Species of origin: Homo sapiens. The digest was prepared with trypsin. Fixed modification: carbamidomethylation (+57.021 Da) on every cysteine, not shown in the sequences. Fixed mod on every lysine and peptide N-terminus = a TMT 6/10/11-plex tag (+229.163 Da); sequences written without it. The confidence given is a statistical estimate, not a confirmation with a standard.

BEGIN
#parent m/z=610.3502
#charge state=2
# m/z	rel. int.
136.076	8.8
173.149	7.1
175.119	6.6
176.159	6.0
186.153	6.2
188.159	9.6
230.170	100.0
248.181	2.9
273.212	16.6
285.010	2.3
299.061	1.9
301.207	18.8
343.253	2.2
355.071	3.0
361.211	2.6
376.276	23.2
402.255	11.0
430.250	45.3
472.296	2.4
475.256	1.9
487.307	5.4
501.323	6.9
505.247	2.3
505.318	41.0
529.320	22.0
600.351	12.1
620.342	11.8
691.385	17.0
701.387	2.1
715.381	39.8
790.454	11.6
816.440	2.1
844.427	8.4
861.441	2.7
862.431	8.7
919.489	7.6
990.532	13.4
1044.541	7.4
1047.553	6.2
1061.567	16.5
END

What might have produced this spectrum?
1. AEVADEK (prob. 99%)

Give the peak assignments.
whole tag = 230.170; a1 = 273.212; b1 = 301.207; y1 = 376.276; a2 = 402.255; b2 = 430.250; y2-H2O = 487.307; a3 = 501.323; y2 = 505.318; b3 = 529.320; b4 = 600.351; y3 = 620.342; y4 = 691.385; b5 = 715.381; y5 = 790.454; b6 = 844.427; y6 = 919.489

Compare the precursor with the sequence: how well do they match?
With a calculated m/z of 610.3504, the error comes to -0.3 ppm.

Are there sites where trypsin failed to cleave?
Count: 0.